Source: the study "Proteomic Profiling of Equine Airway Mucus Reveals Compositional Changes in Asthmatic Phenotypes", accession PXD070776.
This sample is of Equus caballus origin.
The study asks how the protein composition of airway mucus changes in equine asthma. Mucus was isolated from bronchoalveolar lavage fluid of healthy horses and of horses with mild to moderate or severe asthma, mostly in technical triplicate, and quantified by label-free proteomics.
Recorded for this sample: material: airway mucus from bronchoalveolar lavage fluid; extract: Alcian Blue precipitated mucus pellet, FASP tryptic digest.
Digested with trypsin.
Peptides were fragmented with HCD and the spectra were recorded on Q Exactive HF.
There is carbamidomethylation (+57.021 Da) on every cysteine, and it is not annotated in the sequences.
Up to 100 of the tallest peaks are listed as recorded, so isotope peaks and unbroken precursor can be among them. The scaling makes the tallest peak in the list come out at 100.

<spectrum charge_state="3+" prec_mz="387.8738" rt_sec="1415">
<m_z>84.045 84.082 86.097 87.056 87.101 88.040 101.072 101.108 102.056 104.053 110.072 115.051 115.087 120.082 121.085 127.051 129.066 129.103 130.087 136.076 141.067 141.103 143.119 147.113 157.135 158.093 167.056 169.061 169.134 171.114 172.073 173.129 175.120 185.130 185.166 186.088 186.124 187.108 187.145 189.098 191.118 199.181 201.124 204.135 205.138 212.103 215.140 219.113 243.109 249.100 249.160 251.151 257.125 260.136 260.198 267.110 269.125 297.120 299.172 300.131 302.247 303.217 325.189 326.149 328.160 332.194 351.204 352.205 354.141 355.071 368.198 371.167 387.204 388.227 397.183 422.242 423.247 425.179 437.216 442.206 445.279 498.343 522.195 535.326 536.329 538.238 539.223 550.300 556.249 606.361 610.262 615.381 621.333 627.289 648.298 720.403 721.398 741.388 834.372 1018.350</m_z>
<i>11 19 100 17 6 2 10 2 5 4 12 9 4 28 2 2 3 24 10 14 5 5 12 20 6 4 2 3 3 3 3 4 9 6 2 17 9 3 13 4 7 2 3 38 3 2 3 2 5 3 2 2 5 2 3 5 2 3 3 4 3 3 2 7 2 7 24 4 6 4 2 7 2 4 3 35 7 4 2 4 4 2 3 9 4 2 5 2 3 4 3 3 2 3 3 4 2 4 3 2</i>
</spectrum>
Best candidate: GGGQAANALAFGK
Assignment confidence: very strong
Competing matches: n/a
Calculated monoisotopic mass: 1160.5938 Da; Mass error: +4.9 ppm; Explained intensity: 70%; Bond coverage: 11 of 12; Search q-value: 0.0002; Protein: Fc gamma binding protein (FCGBP, A0A3Q2I7S8); Residues: 721-733; Species: Equus caballus; Measured neutral mass: 1160.600 Da; Residues the ladder does not order: none
Fragment assignments: 84.05 Imm-Q-NH3, 84.08 Imm-K-NH3, 86.10 Imm-L/I, 87.06 a_2, 87.10 Imm-L/I 13C, 101.07 Imm-Q, 101.11 Imm-K, 115.05 b_2, 120.08 Imm-F, 121.09 Imm-F 13C, 129.10 y_1-H2O, 130.09 y_1-NH3, 147.11 y_1, 157.14 internal-AL-CO, 158.09 internal-GQ-CO, 172.07 b_3, 185.13 internal-AL, 186.09 internal-GQ, 186.12 y_2-H2O, 187.11 y_2-NH3, 191.12 internal-AF-CO, 204.14 y_2, 205.14 y_2 13C, 219.11 internal-AF, 243.11 internal-GGQ, 257.13 internal-GQA, 299.17 internal-NAL, 300.13 b_4, 328.16 internal-GQAA, 351.20 y_3, 352.21 y_3 13C, 354.14 b_5-NH3, 371.17 b_5, 422.24 y_4, 423.25 y_4 13C, 425.18 b_6-NH3, 442.21 b_6, 535.33 y_5, 536.33 y_5 13C, 538.24 b_7-H2O, 539.22 b_7-NH3, 556.25 b_7, 606.36 y_6, 610.26 b_8-NH3, 627.29 b_8, 720.40 y_7